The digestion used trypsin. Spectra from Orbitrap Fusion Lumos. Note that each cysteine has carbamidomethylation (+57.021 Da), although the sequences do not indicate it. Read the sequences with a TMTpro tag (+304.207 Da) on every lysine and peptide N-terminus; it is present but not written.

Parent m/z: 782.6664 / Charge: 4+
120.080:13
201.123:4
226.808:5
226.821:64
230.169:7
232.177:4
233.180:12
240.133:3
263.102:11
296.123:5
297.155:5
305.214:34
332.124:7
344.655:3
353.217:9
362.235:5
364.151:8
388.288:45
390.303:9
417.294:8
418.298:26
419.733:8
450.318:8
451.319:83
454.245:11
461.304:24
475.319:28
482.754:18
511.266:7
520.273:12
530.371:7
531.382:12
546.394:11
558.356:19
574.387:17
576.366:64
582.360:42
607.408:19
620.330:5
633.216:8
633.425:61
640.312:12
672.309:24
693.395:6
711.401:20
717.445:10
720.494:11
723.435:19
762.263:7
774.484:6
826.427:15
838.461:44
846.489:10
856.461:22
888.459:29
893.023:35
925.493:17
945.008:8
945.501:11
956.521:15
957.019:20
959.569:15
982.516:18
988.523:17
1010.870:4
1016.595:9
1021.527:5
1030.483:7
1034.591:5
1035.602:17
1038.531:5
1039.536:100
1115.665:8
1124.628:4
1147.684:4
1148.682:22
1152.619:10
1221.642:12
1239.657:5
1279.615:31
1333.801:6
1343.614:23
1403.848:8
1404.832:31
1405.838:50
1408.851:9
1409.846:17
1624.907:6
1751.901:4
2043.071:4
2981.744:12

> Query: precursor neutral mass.
Computed: 3126.636 Da. Method: (m/z − 1.00728) × 4.

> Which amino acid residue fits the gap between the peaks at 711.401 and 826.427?
The gap comes to 115.026. The residue that fits is aspartate (D), residue mass 115.027.

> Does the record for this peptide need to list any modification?
Yep: oxidation on M17.

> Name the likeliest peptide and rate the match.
{"GLTFDSGGISIKPSEGM(+15.99)DEMK": "99%"}

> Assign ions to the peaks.
451.32: y1
582.36: y2
711.40: y3
826.43: y4
1030.48: y6
1343.61: y9
672.31: y9^2
888.46: y10^2
945.01: y11^2
988.52: y12^2
362.24: b1
475.32: b2
576.37: b3
723.44: b4
838.46: b5
925.49: b6
982.52: b7
1039.54: b8
1152.62: b9
1239.66: b10
893.02: b12^2
693.40: y3-H2O
1279.62: y9-CH4SO
640.31: y9-CH4SO^2
856.46: y10-CH4SO^2
956.52: y12-CH4SO^2
558.36: b3-H2O
1021.53: b8-H2O
1221.64: b10-H2O
1124.63: a9
201.12: internal-IS
263.10: internal-FD
364.15: internal-TFD
546.39: internal-IK
633.22: internal-PSEGM(+15.99)D
633.43: internal-SIK
120.08: immonium F
305.21: intact tag
945.50: y11^2+i
957.02: y12-CH4SO^2+i

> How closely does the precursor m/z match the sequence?
The calculated value is m/z 782.6672, and the resulting error is -1.1 ppm.

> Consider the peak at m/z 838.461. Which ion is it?
That's b5 at m/z 838.461, in other words the first 5 residues (GLTFD), charge 1+.

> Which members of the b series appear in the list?
b1, b2, b3, b4, b5, b6, b7, b8, b9, b10 and b12.